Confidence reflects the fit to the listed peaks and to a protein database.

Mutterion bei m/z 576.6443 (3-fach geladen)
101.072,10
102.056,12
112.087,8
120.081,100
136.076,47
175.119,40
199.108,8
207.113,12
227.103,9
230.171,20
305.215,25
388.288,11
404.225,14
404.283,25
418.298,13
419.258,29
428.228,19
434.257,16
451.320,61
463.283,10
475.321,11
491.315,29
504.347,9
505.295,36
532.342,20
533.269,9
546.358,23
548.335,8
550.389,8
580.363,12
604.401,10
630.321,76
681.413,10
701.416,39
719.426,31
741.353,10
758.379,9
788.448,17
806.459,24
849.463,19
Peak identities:
175.119	y1
428.228	y6²⁺
419.258	b1
532.342	b2
504.347	a2
102.056	Imm-E
112.087	Imm-R-NH3
120.081	Imm-F
305.215	intact tag
Likeliest peptide: [TMTpro]-NLPEDTEFFRR (0.90)
Mods: a TMTpro tag on the N-terminus; Molecular formula: C71[13C]7H119N19[15N]2O23; Monoisotopic mass: 1726.8963 Da; Bonds covered: 4 of 10; Precursor neutral mass: 1726.911 Da; Order not fixed by the main ion series: P3-D5, T6-R10

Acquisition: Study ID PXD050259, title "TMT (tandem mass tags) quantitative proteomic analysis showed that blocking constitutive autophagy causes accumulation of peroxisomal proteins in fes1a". The sample is from Arabidopsis thaliana. Protein digestion was performed with trypsin. Instrument: Q Exactive HF, HCD.